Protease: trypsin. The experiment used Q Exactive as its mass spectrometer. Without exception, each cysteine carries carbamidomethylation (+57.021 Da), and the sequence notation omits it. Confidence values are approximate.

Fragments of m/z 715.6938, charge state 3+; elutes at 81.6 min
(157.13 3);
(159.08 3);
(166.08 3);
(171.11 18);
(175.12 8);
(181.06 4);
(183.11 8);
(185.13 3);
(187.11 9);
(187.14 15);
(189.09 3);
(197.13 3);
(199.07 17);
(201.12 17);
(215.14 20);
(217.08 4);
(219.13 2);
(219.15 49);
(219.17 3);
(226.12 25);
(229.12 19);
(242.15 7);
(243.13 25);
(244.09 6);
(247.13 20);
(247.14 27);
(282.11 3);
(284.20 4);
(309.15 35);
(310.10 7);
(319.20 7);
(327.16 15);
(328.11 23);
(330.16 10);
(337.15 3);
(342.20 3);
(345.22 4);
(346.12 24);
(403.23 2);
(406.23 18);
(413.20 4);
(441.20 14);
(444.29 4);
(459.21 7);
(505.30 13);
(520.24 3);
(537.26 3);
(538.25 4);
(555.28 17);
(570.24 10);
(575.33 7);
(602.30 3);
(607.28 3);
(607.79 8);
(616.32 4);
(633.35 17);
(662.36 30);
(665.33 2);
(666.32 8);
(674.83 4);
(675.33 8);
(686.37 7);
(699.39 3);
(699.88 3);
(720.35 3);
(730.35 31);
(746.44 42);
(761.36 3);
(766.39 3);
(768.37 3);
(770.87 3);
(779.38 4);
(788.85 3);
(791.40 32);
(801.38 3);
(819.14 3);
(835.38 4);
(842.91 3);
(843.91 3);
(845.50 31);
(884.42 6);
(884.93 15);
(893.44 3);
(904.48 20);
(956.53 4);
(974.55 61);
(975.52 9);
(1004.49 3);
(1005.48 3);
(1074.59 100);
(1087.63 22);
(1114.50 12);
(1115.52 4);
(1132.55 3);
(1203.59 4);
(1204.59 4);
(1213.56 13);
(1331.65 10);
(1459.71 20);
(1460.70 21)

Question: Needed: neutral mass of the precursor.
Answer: 2144.060 Da [(m/z − 1.00728) × 3].

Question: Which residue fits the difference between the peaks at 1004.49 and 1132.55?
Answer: gap=128.06; residue=glutamine (Q); residue mass=128.06

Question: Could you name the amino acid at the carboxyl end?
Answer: L/I (leucine or isoleucine).

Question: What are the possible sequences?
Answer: {"VFVGPEHTHQAQQPQTLDL": "99%"}

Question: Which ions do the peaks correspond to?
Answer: 247.13 (y2) | 686.37 (y6) | 247.14 (b2) | 403.23 (b4) | 766.39 (b7) | 1004.49 (b9) | 1132.55 (b10) | 1203.59 (b11) | 602.30 (b11^2+) | 1331.65 (b12) | 666.32 (b12^2+) | 1459.71 (b13) | 730.35 (b13^2+) | 842.91 (b15^2+) | 893.44 (b16^2+) | 229.12 (y2-18) | 342.20 (y3-18) | 1115.52 (b10-17) | 884.42 (b16-18^2+) | 884.93 (b16-17^2+) | 219.15 (a2) | 309.15 (int PQT-18) | 327.16 (int PQT) | 330.16 (int TLD) | 555.28 (int PQTLD) | 1204.59 (b11 isotope) | 1460.70 (b13 isotope)

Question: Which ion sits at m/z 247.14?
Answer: The peak at m/z 247.14 comes from b2, that is, the first 2 residues (VF), charge 1+.

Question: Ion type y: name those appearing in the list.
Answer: y2 and y6.

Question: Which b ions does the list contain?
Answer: b2, b4, b7, b9, b10, b11, b12, b13, b15 and b16.

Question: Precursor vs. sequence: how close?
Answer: The calculated m/z is 715.6956, so the error is -2.6 ppm.